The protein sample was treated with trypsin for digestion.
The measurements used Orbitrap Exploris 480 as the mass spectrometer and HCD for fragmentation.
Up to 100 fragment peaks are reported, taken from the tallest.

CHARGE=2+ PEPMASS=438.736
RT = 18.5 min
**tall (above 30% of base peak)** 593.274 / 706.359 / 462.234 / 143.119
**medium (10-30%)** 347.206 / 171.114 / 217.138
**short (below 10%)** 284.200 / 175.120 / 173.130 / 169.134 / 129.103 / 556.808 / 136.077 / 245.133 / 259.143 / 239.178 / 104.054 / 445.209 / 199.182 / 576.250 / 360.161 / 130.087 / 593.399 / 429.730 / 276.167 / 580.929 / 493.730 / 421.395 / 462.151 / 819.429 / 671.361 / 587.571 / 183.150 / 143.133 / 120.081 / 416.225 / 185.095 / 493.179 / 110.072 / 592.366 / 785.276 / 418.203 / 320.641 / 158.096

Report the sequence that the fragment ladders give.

Since the precursor at m/z 438.736 has charge 2+, its neutral mass is 875.457 Da.

y series, C-terminal end first, starting from the mass of water plus a proton (19.018):
y1 175.120: +156.102 = R
y2 276.167: +101.047 = T
y3 347.206: +71.039 = A
y4 462.234: +115.028 = D
y5 593.274: +131.040 = M
y6 706.359: +113.085 = L/I
Last y ion to MH+: 170.11 = a mass that would fit A + V, or G + L/I

The b-ion series, read from the N-terminus, with a start of 1.007 (one proton):
b2 171.114: +170.107 = a mass that would fit A + V, or G + L/I
b3 284.200: +113.086 = L/I

That gives [gap 170.107]LMDATR; these steps do not settle the rest. Any L could be I.

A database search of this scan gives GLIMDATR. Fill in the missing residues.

170.107 = GL (calculated 170.106)
The whole peptide comes to 875.453 Da, against 875.457 measured.

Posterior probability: 99%
Fragment annotation: 104.054 is M immonium, 143.119 is a2, 158.096 is y1-NH3, 171.114 is b2, 175.120 is y1, 217.138 is int IM-CO, 245.133 is int IM, 259.143 is y2-NH3, 276.167 is y2, 284.200 is b3, 347.206 is y3, 360.161 is int IMD, 429.730 is prec-H2O++, 445.209 is y4-NH3, 462.234 is y4, 576.250 is y5-NH3, 593.274 is y5, 706.359 is y6